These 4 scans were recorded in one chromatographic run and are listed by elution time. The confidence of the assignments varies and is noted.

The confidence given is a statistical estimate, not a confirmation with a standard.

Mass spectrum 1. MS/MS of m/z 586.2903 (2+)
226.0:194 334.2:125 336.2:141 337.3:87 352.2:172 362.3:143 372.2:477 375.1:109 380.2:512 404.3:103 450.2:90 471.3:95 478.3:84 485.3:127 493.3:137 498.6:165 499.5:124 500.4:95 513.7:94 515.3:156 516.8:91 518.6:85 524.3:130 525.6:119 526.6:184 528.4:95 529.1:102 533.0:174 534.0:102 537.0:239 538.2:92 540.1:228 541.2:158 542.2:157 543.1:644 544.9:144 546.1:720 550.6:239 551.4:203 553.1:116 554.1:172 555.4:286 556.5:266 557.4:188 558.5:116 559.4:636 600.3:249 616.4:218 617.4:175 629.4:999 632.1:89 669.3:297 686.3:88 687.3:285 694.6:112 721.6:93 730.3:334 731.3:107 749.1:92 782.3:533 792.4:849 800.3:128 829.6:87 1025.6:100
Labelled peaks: nothing assigned
Candidate: no reliable match
Neutral mass: 1170.566 Da

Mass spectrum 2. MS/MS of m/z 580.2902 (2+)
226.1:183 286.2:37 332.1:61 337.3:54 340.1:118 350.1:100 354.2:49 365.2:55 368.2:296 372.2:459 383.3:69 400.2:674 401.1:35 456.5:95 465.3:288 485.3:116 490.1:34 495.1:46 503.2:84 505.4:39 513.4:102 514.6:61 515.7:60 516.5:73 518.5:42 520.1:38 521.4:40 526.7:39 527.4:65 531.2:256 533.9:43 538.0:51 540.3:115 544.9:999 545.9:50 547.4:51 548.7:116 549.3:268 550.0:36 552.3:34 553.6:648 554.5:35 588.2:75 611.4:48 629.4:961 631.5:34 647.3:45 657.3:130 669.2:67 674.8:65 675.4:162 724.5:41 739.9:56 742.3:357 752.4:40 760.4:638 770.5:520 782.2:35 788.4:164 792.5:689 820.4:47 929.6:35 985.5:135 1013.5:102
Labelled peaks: nothing assigned
Candidate: no peptide assigned
Neutral mass: 1158.566 Da

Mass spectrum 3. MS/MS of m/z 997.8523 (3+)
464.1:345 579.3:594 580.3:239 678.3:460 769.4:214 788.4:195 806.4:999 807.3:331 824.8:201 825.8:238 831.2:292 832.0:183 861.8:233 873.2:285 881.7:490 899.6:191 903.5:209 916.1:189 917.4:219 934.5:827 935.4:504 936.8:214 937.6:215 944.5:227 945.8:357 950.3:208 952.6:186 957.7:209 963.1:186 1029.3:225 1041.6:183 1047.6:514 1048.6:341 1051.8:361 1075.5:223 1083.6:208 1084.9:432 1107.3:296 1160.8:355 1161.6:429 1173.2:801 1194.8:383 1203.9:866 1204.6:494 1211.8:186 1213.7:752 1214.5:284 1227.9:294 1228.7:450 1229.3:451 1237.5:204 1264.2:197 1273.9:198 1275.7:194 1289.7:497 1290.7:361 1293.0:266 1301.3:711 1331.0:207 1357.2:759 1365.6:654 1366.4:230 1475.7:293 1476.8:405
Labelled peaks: nothing assigned
Candidate: no peptide assigned
Neutral mass: 2990.535 Da

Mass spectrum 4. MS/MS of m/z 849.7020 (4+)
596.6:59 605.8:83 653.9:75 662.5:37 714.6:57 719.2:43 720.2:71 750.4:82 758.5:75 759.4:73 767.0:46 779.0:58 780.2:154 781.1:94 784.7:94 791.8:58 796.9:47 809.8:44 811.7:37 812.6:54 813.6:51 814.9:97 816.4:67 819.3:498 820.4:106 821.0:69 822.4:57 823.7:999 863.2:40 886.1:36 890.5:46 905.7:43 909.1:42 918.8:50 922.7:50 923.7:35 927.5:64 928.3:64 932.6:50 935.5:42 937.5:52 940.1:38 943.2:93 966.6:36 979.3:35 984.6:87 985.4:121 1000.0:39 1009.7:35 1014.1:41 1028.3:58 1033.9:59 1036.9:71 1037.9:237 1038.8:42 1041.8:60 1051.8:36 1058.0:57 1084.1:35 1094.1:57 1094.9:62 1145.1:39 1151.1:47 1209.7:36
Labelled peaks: nothing assigned
Candidate: none found
Neutral mass: 3394.779 Da

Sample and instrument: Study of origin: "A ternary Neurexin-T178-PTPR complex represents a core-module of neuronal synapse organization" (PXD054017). Species listed for the study: Mus musculus and Rattus norvegicus. Sample conditions: material: brain membrane fraction; treatment: affinity purification with anti-GBRA1; method: Orbitrap Elite, CID top10. Proteins were cut into peptides with trypsin. Acquired with CID fragmentation. Fragment m/z values are accurate only to about 0.5.